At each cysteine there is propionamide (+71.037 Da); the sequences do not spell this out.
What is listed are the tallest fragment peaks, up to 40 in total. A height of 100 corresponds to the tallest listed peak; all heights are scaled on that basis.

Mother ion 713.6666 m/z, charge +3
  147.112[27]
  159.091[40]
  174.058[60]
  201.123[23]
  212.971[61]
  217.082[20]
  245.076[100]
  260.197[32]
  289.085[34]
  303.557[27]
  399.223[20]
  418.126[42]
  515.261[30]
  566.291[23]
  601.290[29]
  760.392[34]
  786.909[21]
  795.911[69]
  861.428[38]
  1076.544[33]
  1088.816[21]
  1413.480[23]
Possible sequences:
1) (+42.01)-MDEMATTQISKDELDELK, 99%
PTMs: acetylation on the N-terminus; Calculated mass: 2137.9759 Da; Error: +1.0 ppm; Backbone bonds with an ion: 8 of 17; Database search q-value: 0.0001; Source protein: Plastin-3 (PLS3, A7E3Q8); Organism: Bos taurus; Neutral mass: 2137.978 Da; Order not fixed by the main ion series: T6-I9, S10-E16
Peak identities: 245.076 = int. DE, 795.911 = y14++, 174.058 = b1, 418.126 = b3, 289.085 = b2, 760.392 = y13++, 1076.544 = y9, 260.197 = y2, 147.112 = y1, 201.123 = int. IS, 786.909 = y14-H2O++, 217.082 = int. DE-CO

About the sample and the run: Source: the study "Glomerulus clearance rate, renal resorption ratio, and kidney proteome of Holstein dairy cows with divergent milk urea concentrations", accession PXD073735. The analysed material came from Bos taurus. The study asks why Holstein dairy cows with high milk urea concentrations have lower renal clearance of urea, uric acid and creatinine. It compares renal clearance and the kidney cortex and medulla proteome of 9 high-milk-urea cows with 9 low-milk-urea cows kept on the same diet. Sample details: strain: German Holstein; material: kidney cortex and medulla; medium: total mixed ration, 15% crude protein. enzyme=trypsin. Instrument: Q Exactive HF.